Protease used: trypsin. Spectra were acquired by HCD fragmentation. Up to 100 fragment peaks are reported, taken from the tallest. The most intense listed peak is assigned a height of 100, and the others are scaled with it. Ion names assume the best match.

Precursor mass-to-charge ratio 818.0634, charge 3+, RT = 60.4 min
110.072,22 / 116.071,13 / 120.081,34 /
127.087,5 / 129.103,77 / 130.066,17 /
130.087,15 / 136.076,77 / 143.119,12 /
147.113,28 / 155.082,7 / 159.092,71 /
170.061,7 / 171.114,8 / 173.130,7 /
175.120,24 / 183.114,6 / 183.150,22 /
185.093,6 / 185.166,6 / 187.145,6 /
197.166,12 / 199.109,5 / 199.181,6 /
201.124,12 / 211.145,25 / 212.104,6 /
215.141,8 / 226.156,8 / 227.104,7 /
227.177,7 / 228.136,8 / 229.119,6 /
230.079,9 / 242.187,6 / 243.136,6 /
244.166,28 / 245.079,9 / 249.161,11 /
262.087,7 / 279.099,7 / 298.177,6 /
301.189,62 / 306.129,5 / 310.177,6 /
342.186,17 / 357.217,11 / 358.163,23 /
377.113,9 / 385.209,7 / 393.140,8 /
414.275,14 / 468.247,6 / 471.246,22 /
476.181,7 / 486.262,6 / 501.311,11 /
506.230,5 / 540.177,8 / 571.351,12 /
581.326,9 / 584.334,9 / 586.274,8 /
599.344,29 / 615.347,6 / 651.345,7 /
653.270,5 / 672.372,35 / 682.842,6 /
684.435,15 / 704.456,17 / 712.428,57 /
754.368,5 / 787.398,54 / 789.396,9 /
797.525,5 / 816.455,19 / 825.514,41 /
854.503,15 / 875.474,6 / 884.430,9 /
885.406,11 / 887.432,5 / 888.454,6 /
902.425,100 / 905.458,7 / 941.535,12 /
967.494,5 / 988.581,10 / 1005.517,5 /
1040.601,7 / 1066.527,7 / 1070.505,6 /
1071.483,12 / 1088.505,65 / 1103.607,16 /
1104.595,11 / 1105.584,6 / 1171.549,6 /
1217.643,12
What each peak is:
- 127.087: internal GP-CO
- 129.103: y1-H2O
- 130.087: y1-NH3
- 136.076: immonium Y
- 143.119: internal LG-CO
- 147.113: y1
- 155.082: internal GP
- 159.092: immonium W
- 171.114: internal LG
- 173.130: internal SL-CO
- 183.114: internal SL-H2O
- 199.181: internal LI-CO
- 201.124: internal SL
- 215.141: internal EL-CO
- 226.156: y2-H2O
- 227.177: internal LI
- 229.119: internal LD
- 230.079: internal DN
- 242.187: b2
- 243.136: internal EL
- 244.166: y2
- 245.079: internal DE
- 262.087: internal NM[+15.9949]
- 279.099: internal YD
- 301.189: y3
- 357.217: b3
- 358.163: internal LDE
- 377.113: internal DNM[+15.9949]
- 393.140: internal YDN
- 414.275: y4
- 468.247: b4-H2O
- 471.246: internal LDEL
- 486.262: b4
- 501.311: y5
- 506.230: internal LYDN
- 540.177: internal YDNM[+15.9949]
- 571.351: a5
- 581.326: b5-H2O
- 599.344: b5
- 615.347: y6
- 672.372: y7
- 682.842: b11++
- 684.435: a6
- 712.428: b6
- 787.398: y8
- 825.514: b7
- 885.406: y9-NH3
- 902.425: y9
- 988.581: b8
- 1070.505: y10-H2O
- 1071.483: y10-NH3
- 1088.505: y10
- 1103.607: b9
- 1171.549: y11-CH4SO
- 1217.643: b10
Top hit: KLDELILYDNM[+15.9949]WDDGNSLGPK
How sure: 0.99
PTMs: oxidation on M11
Molecular formula: C108H166N26O37S
Explained intensity: 71%
Cleavages seen: 19 of 20
Measured neutral mass: 2451.168 Da